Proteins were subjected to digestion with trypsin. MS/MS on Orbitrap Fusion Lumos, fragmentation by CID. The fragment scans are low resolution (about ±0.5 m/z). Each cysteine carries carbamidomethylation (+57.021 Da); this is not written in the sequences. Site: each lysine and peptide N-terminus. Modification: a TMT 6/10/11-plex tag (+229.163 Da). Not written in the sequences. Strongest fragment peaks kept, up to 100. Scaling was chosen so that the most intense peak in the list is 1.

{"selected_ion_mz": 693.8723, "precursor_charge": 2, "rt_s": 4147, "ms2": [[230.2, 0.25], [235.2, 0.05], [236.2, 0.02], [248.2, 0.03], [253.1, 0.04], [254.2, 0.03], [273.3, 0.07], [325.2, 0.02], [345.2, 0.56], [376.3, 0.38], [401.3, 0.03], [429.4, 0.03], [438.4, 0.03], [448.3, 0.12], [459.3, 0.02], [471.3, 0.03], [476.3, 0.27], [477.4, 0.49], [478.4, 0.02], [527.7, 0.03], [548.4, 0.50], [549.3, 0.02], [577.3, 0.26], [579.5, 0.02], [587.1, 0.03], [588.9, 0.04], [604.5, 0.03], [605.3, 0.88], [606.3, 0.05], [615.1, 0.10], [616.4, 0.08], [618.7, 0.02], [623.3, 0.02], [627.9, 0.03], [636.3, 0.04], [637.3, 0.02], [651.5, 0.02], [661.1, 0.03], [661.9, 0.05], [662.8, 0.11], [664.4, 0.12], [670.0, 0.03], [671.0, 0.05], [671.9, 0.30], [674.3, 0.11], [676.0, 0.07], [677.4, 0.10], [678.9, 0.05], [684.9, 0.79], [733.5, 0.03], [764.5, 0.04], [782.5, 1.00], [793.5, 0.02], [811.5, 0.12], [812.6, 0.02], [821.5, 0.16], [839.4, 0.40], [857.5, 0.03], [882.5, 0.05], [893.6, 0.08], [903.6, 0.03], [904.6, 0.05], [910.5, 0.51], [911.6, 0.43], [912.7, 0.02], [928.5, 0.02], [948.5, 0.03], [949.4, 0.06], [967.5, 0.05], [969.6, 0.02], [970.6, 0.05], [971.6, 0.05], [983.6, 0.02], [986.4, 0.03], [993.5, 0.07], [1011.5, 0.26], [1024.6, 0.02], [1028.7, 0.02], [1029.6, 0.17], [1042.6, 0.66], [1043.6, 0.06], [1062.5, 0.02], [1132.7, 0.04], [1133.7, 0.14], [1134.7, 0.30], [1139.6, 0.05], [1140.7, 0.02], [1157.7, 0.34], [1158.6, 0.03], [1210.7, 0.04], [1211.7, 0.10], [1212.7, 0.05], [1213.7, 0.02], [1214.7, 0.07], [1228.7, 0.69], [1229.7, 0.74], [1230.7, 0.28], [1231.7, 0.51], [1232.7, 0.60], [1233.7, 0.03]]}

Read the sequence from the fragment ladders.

The uncharged mass of the precursor at m/z 693.8723 (2+) is 1385.730 Da.

The y-ion series, read from the C-terminus, with a start of 19.018 (water plus a proton):
y1 376.3: +357.3 = K(+229.16)
y2 477.4: +101.1 = T
y3 548.4: +71.0 = A
y5 782.5: +234.1 = a gap that could be A + Y, or F + S, or H + P, or M(+15.99) + S
y6 911.6: +129.1 = E
y7 1042.6: +131.0 = M
MH+ - last y ion: 344.1 = D with the terminal +229.16

Stepping through the b ions from the N-terminus, beginning from a proton (1.007):
b1 345.2: +344.2 = D with the terminal +229.16
b2 476.3: +131.1 = M
b3 605.3: +129.0 = E
b5 839.4: +234.1 = a gap that could be A + Y, or F + S, or H + P, or M(+15.99) + S
b6 910.5: +71.1 = A
b7 1011.5: +101.0 = T
Gap from the last b ion to MH+ - H2O: 357.2 = K(+229.16)

From these steps alone: DME[gap 234.1]ATK.

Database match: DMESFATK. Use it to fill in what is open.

SF weighs 234.100, for the gap of 234.1.
Peptide mass: 1385.727 Da (calculated).

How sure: 99%
Peaks accounted for:
ion	m/z
y(5)	782.5
b(3)	605.3
parent-H2O++	684.9
y(7)	1042.6
b(1)	345.2
b(6)	910.5
y(3)	548.4
y(2)	477.4
y(6)	911.6
b(5)	839.4
y(1)	376.3
b(2)	476.3
b(7)	1011.5
a(3)	577.3
b(5)-H2O	821.5
a(2)	448.3
a(5)	811.5
a(4)	664.4
b(4)-H2O	674.3
y(4)-H2O	677.4
y(6)-H2O	893.6
b(7)-H2O	993.5
y(7) iso1	1043.6
a(6)	882.5
b(3) iso1	606.3
y(5)-H2O	764.5
y(6) iso1	912.7
y(7)-H2O	1024.6
y(2) iso1	478.4
y(3) iso1	549.3